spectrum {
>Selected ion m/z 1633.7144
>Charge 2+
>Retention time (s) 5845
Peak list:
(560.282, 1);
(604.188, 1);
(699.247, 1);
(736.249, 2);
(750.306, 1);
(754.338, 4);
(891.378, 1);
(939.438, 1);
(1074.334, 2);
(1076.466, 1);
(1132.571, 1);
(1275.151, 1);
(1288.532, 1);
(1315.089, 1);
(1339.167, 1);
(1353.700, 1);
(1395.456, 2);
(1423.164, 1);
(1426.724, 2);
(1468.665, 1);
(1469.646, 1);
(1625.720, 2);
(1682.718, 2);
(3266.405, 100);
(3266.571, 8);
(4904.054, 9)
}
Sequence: DDFDQDNILDIYDVC[+57.0215]PENFAISETDFR
Posterior probability: 60%
Marked peaks: 604.19 is b5-NH3, 736.25 is b6, 754.34 is y6, 891.38 is y15-H2O++, 1076.47 is b9, 1315.09 is y22-NH3++, 3266.41 is precursor

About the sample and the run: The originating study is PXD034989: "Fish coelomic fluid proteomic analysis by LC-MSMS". Digestion protease: trypsin. Tandem mass spectra were obtained on timsTOF Pro.